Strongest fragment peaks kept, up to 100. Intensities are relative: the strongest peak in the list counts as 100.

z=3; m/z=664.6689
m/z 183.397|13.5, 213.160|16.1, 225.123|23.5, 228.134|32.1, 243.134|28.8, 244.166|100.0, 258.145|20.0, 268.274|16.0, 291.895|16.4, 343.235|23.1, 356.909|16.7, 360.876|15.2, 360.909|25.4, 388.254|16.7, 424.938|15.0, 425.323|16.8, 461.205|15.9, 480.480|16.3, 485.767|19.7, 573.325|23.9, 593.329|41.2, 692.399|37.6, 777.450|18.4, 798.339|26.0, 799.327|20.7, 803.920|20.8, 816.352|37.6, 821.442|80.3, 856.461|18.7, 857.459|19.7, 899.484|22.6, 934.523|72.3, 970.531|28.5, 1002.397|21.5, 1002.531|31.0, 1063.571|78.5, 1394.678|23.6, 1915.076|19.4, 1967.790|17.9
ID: VQDSNGSQIELEVYSVPK
Confidence: secure, 99%
Other possibilities: none in contention
Mods: none; Chemical formula: C86H138N22O32; Calculated monoisotopic mass: 1990.9848 Da; Precursor mass error: +0.1 ppm; Share of listed intensity explained: 54%; Bonds covered: 9 of 17; Protein match: Urea amidolyase (DUR1,2, P32528); Location: 547-564; Organism: Saccharomyces cerevisiae; Measured neutral mass: 1990.985 Da
Ions assigned: 244.17 = y2 +PK; 343.24 = y3 +V; 593.33 = y5 +YS; 692.40 = y6 +V; 821.44 = y7 +E; 934.52 = y8 +L; 1063.57 = y9 +E; 228.13 = b2 +VQ; 816.35 = b8; 798.34 = b8-H2O; 799.33 = b8-NH3; 225.12 = internal IE-H2O; 243.13 = internal IE

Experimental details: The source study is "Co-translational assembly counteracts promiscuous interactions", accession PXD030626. Source species: Saccharomyces cerevisiae. Sample conditions: material: affinity pull-down eluate. Cleavage enzyme: trypsin. MS instrument: Orbitrap Fusion Lumos. Multiply charged fragments may be listed at their singly charged m/z, since the data were charge-deconvoluted.